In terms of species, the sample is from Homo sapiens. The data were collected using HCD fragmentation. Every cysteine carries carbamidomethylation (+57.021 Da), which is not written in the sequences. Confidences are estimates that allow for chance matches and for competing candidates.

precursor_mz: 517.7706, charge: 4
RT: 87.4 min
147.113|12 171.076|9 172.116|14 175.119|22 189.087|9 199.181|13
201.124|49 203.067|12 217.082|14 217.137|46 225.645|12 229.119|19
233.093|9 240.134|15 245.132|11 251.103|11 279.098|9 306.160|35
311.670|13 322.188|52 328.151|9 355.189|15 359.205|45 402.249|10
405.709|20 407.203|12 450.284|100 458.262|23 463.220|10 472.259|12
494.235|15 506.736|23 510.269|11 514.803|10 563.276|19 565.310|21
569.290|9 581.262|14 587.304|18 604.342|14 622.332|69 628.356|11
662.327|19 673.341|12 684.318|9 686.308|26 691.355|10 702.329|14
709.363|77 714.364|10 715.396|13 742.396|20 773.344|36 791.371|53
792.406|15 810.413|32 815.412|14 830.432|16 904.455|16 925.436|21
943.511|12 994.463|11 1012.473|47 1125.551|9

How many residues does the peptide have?
A total of 18 residues.

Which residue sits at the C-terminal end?
Lysine [K].

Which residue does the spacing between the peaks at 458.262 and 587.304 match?
The match is glutamate (E): gap 129.042, residue mass 129.043.

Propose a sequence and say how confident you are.
  KTDLEKDIISDTSGDFRK 99%

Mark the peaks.
mz,ion
147.11,y1
450.28,y3
225.65,y3^2
565.31,y4
622.33,y5
311.67,y5^2
709.36,y6
355.19,y6^2
810.41,y7
405.71,y7^2
925.44,y8
463.22,y8^2
1012.47,y9
506.74,y9^2
1125.55,y10
563.28,y10^2
458.26,b4
587.30,b5
715.40,b6
830.43,b7
943.51,b8
472.26,b8^2
691.36,y6-18
792.41,y7-18
994.46,y9-18
328.15,b3-17
569.29,b5-18
407.20,b7-17^2
171.08,int TS-18
189.09,int TS
201.12,int IS
203.07,int SD
217.08,int TD
229.12,int DL